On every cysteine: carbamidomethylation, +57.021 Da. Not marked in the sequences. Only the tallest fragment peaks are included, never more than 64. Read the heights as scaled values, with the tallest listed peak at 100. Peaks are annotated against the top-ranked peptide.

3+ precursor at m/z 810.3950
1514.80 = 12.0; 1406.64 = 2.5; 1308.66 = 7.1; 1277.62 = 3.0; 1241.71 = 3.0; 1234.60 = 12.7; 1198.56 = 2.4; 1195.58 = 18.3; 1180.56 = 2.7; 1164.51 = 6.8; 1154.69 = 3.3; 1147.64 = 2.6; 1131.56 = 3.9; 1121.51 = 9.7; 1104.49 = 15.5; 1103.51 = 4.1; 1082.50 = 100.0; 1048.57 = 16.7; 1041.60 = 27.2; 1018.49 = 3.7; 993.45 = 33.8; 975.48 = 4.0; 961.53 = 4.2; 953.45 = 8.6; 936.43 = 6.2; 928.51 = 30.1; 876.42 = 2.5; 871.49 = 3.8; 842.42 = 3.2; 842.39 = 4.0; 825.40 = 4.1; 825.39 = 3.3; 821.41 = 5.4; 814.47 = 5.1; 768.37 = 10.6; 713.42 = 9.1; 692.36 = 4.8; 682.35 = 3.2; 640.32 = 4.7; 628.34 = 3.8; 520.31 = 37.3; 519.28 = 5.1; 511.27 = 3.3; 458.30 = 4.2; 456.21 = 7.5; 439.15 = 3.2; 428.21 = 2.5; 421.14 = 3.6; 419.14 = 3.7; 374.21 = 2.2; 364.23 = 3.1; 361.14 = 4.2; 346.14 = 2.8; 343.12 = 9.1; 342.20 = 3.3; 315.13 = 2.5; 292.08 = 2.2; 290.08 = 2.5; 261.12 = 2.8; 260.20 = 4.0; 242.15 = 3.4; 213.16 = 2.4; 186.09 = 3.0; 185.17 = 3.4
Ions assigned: {"186.09": "int. QG", "242.15": "int. LQ", "260.20": "y2", "261.12": "int. IM[Oxidation]", "315.13": "int. EQG", "364.23": "b3", "374.21": "int. IIM[Oxidation]", "428.21": "int. GQEI", "511.27": "b4", "520.31": "y4", "640.32": "b5", "692.36": "y6", "768.37": "b6", "821.41": "y7", "825.39": "b7", "936.43": "y8", "953.45": "b8", "993.45": "y9", "1082.50": "b9", "1103.51": "y10-H2O", "1104.49": "y10-NH3", "1121.51": "y10", "1195.58": "b10", "1234.60": "y11", "1308.66": "b11"}
Potential peptides:
- HIIM[Oxidation]EQGQEILQGDEGDPYLK [99%]
Theoretical neutral mass: 2428.1580 Da
Mass error: +2.1 ppm
Matched intensity: 58%
Bonds covered: 15 of 20
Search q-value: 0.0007
Protein's organism: Danio rerio

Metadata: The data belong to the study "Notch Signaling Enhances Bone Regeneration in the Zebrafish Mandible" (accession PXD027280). The sample comes from Danio rerio. Sample conditions: material: regenerating mandible tissue. Enzymatic digestion was performed using trypsin. Spectrometer: Q Exactive HF. The software merged each recognised isotope cluster into one peak at charge 1.